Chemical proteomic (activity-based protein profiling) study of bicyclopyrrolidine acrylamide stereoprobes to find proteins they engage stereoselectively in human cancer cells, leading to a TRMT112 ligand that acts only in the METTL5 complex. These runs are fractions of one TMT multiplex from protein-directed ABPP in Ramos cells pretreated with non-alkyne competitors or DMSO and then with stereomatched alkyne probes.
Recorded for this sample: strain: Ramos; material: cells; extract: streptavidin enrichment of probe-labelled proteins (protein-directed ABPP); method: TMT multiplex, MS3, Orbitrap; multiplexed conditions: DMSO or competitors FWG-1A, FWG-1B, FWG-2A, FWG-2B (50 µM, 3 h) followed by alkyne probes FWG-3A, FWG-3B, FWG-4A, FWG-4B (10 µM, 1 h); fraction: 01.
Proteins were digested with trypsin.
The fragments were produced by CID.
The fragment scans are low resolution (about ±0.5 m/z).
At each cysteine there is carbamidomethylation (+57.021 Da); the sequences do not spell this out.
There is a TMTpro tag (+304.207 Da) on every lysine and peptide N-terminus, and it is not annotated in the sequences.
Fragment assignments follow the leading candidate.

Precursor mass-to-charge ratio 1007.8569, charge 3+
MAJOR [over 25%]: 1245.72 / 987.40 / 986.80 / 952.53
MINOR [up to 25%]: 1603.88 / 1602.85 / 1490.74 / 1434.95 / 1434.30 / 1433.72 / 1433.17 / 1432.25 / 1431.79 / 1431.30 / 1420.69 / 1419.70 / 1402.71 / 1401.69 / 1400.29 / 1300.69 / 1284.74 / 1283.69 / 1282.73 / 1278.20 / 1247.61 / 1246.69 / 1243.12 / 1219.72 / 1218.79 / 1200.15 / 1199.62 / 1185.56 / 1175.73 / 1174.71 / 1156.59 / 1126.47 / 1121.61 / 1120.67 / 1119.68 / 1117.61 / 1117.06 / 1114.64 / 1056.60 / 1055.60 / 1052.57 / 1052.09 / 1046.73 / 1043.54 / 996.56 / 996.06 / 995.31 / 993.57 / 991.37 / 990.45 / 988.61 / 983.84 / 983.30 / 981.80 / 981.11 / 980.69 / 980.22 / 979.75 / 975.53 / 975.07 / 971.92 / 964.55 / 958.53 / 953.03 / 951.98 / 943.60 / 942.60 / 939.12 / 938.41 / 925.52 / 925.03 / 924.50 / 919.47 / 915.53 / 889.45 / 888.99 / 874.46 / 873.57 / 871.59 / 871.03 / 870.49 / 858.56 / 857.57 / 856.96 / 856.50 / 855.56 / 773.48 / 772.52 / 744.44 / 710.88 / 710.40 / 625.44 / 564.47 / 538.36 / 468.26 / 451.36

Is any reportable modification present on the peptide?
Yes, the following: oxidation on M16.

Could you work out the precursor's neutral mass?
Result 3020.549 Da; calc: (m/z − 1.00728) × 3.

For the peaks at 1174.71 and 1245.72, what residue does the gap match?
Gap 71.01: alanine (A), residue mass 71.04.

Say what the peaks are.
451.36 = y1; 468.26 = b1; 538.36 = y2; 625.44 = y3; 710.40 = y9++; 744.44 = b3; 772.52 = y4; 773.48 = y4 isotope; 857.57 = b4; 858.56 = b4 isotope; 870.49 = b12++; 889.45 = y12++; 915.53 = y13-H2O++; 919.47 = y5; 924.50 = y13++; 951.98 = b13++; 958.53 = b5; 1052.09 = b15++; 1119.68 = y7; 1120.67 = y7 isotope; 1174.71 = b7; 1175.73 = b7 isotope; 1245.72 = b8; 1246.69 = b8 isotope; 1282.73 = y8; 1283.69 = y8 isotope; 1419.70 = y9; 1420.69 = y9 isotope; 1602.85 = b11

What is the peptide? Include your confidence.
YFEITSEAPFLHYLSM[Oxidation]FSSK, high, 99%

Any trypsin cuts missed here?
No site was missed.